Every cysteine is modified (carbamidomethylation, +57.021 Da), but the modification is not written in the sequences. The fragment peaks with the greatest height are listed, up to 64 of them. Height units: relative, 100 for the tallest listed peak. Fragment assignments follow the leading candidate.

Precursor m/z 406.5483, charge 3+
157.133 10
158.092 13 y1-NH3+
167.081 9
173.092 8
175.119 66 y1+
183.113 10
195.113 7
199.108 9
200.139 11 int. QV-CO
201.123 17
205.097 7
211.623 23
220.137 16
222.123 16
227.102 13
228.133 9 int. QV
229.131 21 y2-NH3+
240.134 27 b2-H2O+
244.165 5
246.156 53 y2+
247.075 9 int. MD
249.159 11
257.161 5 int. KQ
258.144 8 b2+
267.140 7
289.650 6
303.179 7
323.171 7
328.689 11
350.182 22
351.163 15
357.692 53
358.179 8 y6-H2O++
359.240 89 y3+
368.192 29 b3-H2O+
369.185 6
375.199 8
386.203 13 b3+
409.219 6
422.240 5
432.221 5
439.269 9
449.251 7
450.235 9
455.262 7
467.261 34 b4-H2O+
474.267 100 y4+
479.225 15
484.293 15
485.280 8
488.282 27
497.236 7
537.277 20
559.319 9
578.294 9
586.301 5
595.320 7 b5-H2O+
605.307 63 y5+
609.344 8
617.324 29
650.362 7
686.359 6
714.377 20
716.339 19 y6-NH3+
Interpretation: EKQVQMDIAR, 99%
Elemental formula: C50H88N16O17S
Monoisotopic mass: 1216.6234 Da
Bond coverage: 7 of 9
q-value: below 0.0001
Species: Ruegeria pomeroyi
Precursor neutral mass: 1216.623 Da

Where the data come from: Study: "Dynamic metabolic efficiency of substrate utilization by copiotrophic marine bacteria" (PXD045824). Organisms in this study: Alteromonas macleodii and Ruegeria pomeroyi DSS-3. Proteolytic enzyme: trypsin. Recorded on Orbitrap Fusion.